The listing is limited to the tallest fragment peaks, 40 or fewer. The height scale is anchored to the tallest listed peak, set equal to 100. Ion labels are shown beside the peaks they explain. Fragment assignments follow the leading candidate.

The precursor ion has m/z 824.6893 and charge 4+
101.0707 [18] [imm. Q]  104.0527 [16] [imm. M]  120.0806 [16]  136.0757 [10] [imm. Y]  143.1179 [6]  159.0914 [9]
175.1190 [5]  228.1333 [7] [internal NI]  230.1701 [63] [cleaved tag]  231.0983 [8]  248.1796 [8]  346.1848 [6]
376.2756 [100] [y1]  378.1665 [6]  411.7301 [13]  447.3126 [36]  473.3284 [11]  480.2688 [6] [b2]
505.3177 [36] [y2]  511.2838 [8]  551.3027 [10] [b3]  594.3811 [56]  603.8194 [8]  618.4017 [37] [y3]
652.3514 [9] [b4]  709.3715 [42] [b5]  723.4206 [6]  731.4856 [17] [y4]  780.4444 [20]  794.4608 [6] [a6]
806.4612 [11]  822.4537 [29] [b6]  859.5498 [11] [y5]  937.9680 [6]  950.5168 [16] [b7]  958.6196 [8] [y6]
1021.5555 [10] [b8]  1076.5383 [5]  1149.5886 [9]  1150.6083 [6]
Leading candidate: [+229.1629]-SYATGIQAQGGTNINDAMLMAVQLLEK[+229.1629] [high, 99%]
PTMs: a TMT 6/10/11-plex tag on the N-terminus and a TMT 6/10/11-plex tag on K27
Share of listed intensity explained: 63%
Bond coverage: 13 of 26
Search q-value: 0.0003
Protein match: Inter-alpha-trypsin inhibitor heavy chain H4 (ITIH4, Q3T052)
Protein positions: 340-366
Protein's organism: Bos taurus
Measured neutral mass: 3294.728 Da
Stretches of unproven order: S1-Y2, Q9-A21

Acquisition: Sample source (organism): Bos taurus. The study asked whether the serum proteome of dairy cows reveals biomarkers of retained placenta. Serum collected 12-24 h after calving from 9 cows with retained placenta and 6 with physiologic puerperium was compared by TMT-labelled LC-MS/MS, with each run holding five samples plus a pooled internal standard. Recorded for this sample: material: serum; time: 12-24 h after calving; mixed groups: retained placenta and physiologic puerperium samples plus pooled internal standard. Enzyme: trypsin. The spectra were recorded on Q Exactive.